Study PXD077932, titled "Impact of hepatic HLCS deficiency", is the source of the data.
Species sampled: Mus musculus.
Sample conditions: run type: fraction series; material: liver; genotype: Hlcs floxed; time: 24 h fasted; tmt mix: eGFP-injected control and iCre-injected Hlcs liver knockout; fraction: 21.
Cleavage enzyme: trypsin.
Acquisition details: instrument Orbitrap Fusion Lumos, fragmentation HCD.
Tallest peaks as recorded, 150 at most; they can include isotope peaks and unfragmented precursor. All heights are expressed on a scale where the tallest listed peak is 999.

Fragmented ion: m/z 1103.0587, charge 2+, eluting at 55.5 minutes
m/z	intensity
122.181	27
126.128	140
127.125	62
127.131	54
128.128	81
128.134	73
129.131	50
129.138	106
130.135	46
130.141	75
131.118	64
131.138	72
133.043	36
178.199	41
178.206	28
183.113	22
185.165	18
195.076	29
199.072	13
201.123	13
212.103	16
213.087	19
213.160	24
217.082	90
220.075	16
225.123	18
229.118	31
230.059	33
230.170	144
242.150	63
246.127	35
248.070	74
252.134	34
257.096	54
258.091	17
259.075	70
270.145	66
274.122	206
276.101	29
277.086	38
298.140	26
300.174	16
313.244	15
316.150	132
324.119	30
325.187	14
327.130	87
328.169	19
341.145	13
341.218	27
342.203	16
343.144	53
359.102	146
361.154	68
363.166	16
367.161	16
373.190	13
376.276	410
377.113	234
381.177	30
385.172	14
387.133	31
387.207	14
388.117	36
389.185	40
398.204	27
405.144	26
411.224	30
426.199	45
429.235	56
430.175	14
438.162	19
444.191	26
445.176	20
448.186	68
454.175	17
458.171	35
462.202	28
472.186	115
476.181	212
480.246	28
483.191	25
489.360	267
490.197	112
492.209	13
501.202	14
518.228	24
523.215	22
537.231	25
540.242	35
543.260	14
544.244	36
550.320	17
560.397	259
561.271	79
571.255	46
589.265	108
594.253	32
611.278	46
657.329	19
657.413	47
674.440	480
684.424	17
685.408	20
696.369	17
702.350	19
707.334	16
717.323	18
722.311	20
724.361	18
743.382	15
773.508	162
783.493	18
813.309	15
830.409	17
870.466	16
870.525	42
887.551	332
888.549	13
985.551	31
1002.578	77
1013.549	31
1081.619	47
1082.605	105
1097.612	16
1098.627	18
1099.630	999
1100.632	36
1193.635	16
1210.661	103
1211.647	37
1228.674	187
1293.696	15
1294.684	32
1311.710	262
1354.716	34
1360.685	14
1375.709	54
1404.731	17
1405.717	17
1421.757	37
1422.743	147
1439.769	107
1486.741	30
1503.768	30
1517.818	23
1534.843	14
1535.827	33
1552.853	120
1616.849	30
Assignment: IC[Carbamidomethyl]SEVLQM[Oxidation]EPDNVNALK[TMT6plex] - 99%
Modifications: carbamidomethylation on C2, oxidation on M8 and a TMT 6/10/11-plex tag on K17 | Formula: C90[13C]4H158N23[15N]O32S2 | Error: +0.4 ppm | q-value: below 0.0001 | Source protein: DnaJ homolog subfamily C member 3 (Dnajc3, Q91YW3) | Position in protein: 328-344 | Protein's organism: Mus musculus
Ion assignments: reporter 126.128 | reporter 127.125 | reporter 127.131 | reporter 128.128 | reporter 128.134 | reporter 129.131 | reporter 129.138 | reporter 130.135 | reporter 130.141 | reporter 131.138 | immonium C(cam) 133.043 | int(VL-CO) 185.165 | int(SE-H2O) 199.072 | int(EV-CO) 201.123 | int(PD) 213.087 | int(VL) 213.160 | int(SE) 217.082 | int(C[Carbamidomethyl]S-CO) 220.075 | int(EV) 229.118 | int(C[Carbamidomethyl]S-H2O) 230.059 | whole tag 230.170 | int(LQ) 242.150 | a_2 246.127 | int(C[Carbamidomethyl]S) 248.070 | int(M[Oxidation]E-H2O) 259.075 | b_2 274.122 | int(QM[Oxidation]) 276.101 | int(M[Oxidation]E) 277.086 | int(SEV-H2O) 298.140 | int(SEV) 316.150 | int(PDN) 327.130 | int(VLQ) 341.218 | int(EVL) 342.203 | b_3-H2O 343.144 | int(C[Carbamidomethyl]SE-H2O) 359.102 | b_3 361.154 | y_1 376.276 | int(C[Carbamidomethyl]SE) 377.113 | int(QM[Oxidation]E-H2O) 387.133 | int(LQM[Oxidation]) 389.185 | int(QM[Oxidation]E) 405.144 | int(PDNV) 426.199 | int(SEVL) 429.235 | a_4 462.202 | b_4-H2O 472.186 | int(C[Carbamidomethyl]SEV) 476.181 | y_2 489.360 | b_4 490.197 | int(LQM[Oxidation]E) 518.228 | int(PDNVN) 540.242 | y_8^2+ 550.320 | y_3 560.397 | a_5 561.271 | b_5-H2O 571.255 | b_5 589.265 | int(PDNVNA) 611.278 | y_4-NH3 657.413 | y_4 674.440 | b_6 702.350 | y_11-H2O^2+ 743.382 | y_5 773.508 | b_7 830.409 | y_6-NH3 870.525 | y_6 887.551 | y_6 13C 888.549 | y_7-NH3 985.551 | y_7 1002.578 | y_8-H2O 1081.619 | y_8-NH3 1082.605 | y_8 1099.630 | y_8 13C 1100.632 | y_9-H2O 1210.661 | y_9-NH3 1211.647 | y_9 1228.674 | y_10-CH4SO 1311.710 | y_10 1375.709 | y_11-CH4SO 1439.769 | y_11-NH3 1486.741 | y_11 1503.768 | y_12-CH4SO 1552.853 | y_12 1616.849